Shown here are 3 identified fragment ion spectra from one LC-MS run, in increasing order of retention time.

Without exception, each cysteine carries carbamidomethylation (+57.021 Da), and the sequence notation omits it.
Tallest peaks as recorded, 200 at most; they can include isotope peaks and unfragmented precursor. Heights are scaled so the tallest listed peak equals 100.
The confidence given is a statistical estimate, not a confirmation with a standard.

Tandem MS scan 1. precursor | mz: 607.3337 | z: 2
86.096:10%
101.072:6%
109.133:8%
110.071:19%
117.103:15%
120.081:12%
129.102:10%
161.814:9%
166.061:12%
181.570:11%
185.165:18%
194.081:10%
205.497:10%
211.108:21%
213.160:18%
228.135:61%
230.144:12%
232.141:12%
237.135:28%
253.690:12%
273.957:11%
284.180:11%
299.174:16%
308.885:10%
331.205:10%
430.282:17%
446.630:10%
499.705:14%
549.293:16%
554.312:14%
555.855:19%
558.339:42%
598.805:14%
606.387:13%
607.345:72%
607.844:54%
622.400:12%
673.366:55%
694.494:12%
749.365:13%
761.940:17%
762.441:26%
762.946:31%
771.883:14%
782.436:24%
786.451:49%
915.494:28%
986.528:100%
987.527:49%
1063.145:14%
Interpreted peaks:
m/z 232.141: y2
m/z 331.205: y3
m/z 430.282: y4
m/z 558.339: y5
m/z 673.366: y6
m/z 786.451: y7
m/z 915.494: y8
m/z 986.528: y9
m/z 228.135: b2
m/z 299.174: b3
m/z 549.293: y10-NH3++
m/z 211.108: b2-NH3
m/z 86.096: imm(L/I)
m/z 101.072: imm(Q)
m/z 987.527: y9 isotope
Peptide call: VQAELDQVVGR (0.99)

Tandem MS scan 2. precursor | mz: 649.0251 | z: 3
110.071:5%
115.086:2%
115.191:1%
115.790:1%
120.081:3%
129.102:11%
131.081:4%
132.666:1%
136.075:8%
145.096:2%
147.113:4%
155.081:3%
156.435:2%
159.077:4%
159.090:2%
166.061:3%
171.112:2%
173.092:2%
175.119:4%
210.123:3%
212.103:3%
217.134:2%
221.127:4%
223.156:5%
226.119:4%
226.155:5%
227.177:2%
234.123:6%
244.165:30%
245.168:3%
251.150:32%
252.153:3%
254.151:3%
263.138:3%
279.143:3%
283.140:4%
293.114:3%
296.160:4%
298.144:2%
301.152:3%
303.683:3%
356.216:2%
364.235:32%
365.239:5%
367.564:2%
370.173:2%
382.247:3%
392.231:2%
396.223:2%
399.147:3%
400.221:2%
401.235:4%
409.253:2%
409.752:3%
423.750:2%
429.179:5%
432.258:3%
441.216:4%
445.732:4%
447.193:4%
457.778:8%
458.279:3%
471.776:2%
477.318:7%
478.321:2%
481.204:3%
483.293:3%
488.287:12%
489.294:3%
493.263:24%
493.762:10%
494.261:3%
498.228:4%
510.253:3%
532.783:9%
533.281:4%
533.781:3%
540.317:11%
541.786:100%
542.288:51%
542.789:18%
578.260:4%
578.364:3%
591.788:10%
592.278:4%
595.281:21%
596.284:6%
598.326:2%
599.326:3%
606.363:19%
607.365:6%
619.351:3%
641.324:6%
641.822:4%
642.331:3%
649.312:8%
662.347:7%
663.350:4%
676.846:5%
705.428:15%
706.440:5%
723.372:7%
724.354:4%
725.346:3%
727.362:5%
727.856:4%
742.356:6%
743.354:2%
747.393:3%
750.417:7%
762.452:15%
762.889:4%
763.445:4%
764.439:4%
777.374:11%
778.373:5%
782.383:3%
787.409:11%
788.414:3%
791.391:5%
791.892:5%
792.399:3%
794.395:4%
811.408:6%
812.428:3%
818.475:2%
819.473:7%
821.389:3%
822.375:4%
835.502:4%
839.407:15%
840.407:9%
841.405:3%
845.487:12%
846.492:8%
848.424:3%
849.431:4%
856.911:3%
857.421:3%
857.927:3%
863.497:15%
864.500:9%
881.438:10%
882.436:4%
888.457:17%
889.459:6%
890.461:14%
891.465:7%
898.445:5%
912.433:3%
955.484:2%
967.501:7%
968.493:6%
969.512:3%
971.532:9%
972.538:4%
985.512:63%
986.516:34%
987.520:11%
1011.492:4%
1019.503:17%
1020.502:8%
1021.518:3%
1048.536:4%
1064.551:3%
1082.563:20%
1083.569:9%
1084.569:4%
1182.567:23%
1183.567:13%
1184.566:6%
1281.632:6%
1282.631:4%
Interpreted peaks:
m/z 147.113: y1
m/z 244.165: y2
m/z 488.287: y4
m/z 787.409: y7
m/z 888.457: y8
m/z 985.512: y9
m/z 493.263: y9++
m/z 1082.563: y10
m/z 541.786: y10++
m/z 251.150: b2
m/z 364.235: b3
m/z 477.318: b4
m/z 606.363: b5
m/z 303.683: b5++
m/z 705.428: b6
m/z 762.452: b7
m/z 863.497: b8
m/z 432.258: b8++
m/z 129.102: y1-H2O
m/z 226.155: y2-H2O
m/z 967.501: y9-H2O
m/z 1064.551: y10-H2O
m/z 532.783: y10-H2O++
m/z 845.487: b8-H2O
m/z 471.776: b9-H2O++
m/z 223.156: a2
m/z 578.364: a5
m/z 835.502: a8
m/z 131.081: int. GT-CO
m/z 159.077: int. GT
m/z 226.119: int. QP
m/z 227.177: int. II
m/z 296.160: int. TPP
m/z 356.216: int. IIE
m/z 370.173: int. PTGN
m/z 498.228: int. PTGNQ
m/z 595.281: int. PPTGNQ
m/z 110.071: imm(H)
m/z 120.081: imm(F)
m/z 245.168: y2 isotope
m/z 252.153: b2 isotope
m/z 365.239: b3 isotope
m/z 478.321: b4 isotope
m/z 489.294: y4 isotope
m/z 493.762: y9++ isotope
m/z 494.261: y9++ 2nd isotope
m/z 533.281: y10-H2O++ isotope
m/z 533.781: y10-H2O++ 2nd isotope
m/z 542.288: y10++ isotope
m/z 542.789: y10++ 2nd isotope
m/z 596.284: int. PPTGNQ isotope
m/z 607.365: b5 isotope
m/z 788.414: y7 isotope
m/z 846.492: b8-H2O isotope
m/z 864.500: b8 isotope
m/z 889.459: y8 isotope
m/z 986.516: y9 isotope
m/z 987.520: y9 2nd isotope
m/z 1083.569: y10 isotope
m/z 1084.569: y10 2nd isotope
Peptide call: LHIIEVGTPPTGNQPFPK (0.99)

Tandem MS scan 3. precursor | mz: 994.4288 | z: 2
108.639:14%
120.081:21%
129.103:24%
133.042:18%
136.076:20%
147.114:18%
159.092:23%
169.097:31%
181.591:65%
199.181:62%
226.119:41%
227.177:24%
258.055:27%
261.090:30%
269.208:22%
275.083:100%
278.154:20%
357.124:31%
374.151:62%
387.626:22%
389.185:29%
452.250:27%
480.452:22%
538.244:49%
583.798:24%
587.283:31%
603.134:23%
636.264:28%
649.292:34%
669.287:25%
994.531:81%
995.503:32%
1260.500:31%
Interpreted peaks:
m/z 147.114: y1
m/z 278.154: y2
m/z 538.244: y4
m/z 669.287: y5
m/z 1260.500: y10
m/z 227.177: b2
m/z 129.103: y1-H2O
m/z 389.185: y3-H2O
m/z 199.181: a2
m/z 374.151: int. CNV
Peptide call: LICNVQAMEEMMMEMK (0.90)

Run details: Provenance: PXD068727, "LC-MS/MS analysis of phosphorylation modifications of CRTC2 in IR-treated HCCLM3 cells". Sample organism: Homo sapiens. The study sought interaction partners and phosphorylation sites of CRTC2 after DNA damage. The peptides result from digestion with trypsin. MS2 spectra: HCD, acquired on Orbitrap Eclipse.